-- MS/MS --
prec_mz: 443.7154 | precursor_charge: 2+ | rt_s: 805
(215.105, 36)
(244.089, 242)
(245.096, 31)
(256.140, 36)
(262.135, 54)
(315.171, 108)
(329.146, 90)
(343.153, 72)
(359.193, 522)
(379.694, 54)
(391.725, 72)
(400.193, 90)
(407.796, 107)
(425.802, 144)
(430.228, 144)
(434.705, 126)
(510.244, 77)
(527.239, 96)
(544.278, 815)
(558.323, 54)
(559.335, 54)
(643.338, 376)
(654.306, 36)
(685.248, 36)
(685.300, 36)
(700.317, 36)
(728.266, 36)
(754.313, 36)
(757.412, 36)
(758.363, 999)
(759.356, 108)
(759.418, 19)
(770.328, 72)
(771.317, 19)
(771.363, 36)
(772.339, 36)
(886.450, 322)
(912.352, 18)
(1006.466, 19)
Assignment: GADVNAPDK (confidence 99%)
Formula: C36H59N11O15
Intensity explained: 66%
Bond coverage: 6 of 8
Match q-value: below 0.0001
Observed mass: 885.416 Da
Order not shown by the fragments: G1-A2, D8-K9
Explained peaks:
  758.36 y7
  544.28 y5
  359.19 y3
  643.34 y6
  244.09 b3
  430.23 y4
  434.71 precursor-H2O 2+
  527.24 y5-NH3
  329.15 internal-DVN
  379.69 y7 2+
  262.14 y2

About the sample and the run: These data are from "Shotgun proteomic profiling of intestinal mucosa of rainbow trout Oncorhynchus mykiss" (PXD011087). The sample derives from Oncorhynchus mykiss. Experimental condition: material: posterior intestinal mucosa; treatment: mock exposure (sterile tryptic soya broth); time: 3 days post exposure; extract: FASP tryptic digest. The enzyme used for digestion was trypsin. Acquired on TripleTOF 5600.